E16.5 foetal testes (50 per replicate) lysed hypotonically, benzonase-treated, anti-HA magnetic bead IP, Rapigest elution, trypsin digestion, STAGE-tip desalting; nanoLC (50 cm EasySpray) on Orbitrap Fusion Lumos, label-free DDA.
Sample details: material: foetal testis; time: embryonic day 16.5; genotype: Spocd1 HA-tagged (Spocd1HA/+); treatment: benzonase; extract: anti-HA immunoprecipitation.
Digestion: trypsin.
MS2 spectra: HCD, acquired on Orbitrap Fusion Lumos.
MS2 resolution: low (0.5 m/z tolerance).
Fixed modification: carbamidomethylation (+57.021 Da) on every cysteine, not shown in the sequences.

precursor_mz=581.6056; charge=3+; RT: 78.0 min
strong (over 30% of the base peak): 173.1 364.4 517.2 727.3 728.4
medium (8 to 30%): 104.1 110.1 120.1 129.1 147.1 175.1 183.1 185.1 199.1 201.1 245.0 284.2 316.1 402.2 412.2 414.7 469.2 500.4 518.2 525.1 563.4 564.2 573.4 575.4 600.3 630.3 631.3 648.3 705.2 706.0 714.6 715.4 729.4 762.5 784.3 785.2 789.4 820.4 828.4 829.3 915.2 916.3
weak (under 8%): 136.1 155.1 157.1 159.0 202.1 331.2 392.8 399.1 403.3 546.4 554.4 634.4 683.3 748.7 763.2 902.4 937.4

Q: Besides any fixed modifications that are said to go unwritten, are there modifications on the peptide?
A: Negative.

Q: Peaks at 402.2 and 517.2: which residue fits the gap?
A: The gap equals 115.0 and corresponds to aspartate (D), which has a residue mass of 115.0.

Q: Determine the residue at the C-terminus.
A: Residue: arginine (R).

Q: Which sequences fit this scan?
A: AEDPGEQGMTPLDAGVR
How sure: near certain

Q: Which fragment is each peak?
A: immonium M = 104.1, y1-H2O = 157.1, a2 = 173.1, y1 = 175.1, b2-H2O = 183.1, b2 = 201.1, b3 = 316.1, y3 = 331.2, y7²⁺ or b7²⁺ = 364.4, b8²⁺ = 392.8, y4 = 402.2, y4 13C = 403.3, y8²⁺ = 414.7, y5 = 517.2, y5 13C = 518.2, y6 = 630.3, y14²⁺ = 714.6, y7 = 727.3, y7 13C = 728.4, b8 = 784.3, b8 13C = 785.2, y8 = 828.4, y8 13C = 829.3, b9 = 915.2